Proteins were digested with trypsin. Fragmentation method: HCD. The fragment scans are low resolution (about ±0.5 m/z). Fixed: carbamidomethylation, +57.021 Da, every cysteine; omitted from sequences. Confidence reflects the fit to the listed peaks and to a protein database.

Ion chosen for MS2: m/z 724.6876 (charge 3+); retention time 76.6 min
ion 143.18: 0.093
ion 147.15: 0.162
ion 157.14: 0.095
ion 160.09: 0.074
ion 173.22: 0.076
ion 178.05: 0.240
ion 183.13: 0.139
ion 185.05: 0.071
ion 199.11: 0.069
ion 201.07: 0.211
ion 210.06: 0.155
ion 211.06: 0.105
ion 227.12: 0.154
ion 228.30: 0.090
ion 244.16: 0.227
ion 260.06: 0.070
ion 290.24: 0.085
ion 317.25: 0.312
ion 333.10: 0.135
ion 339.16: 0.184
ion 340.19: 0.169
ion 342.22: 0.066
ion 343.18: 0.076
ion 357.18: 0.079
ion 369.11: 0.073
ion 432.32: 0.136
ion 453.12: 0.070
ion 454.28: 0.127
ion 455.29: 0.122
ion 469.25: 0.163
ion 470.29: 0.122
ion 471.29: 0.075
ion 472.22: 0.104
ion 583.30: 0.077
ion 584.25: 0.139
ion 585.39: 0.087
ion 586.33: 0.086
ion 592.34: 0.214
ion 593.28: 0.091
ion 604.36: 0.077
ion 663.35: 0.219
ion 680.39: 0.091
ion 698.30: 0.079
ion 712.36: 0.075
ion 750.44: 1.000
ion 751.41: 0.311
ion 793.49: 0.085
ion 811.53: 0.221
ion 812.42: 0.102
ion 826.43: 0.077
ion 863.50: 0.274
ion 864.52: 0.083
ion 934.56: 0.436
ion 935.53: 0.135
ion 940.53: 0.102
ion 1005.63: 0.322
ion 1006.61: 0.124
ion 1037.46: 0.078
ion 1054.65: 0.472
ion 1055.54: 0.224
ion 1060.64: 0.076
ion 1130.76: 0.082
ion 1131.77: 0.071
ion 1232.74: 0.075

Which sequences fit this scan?
EVQDPELEGGLAAISACDGLK - firm, 99%

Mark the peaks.
y1 147.15 | y3 317.25 | b3-H2O 339.16 | b3 357.18 | y4 432.32 | b4-H2O 454.28 | b4 472.22 | b11++ 584.25 | y5 592.34 | y5 isotope 593.28 | y6 663.35 | b6-H2O 680.39 | b6 698.30 | y7 750.44 | y7 isotope 751.41 | b7-H2O or y16-H2O++ 793.49 | b7 811.53 | b7 isotope 812.42 | y8 863.50 | y8 isotope 864.52 | y9 934.56 | y9 isotope 935.53 | b8 940.53 | y10 1005.63 | y10 isotope 1006.61 | b10-NH3 1037.46 | b10 1054.65 | b10 isotope 1055.54 | y13 1232.74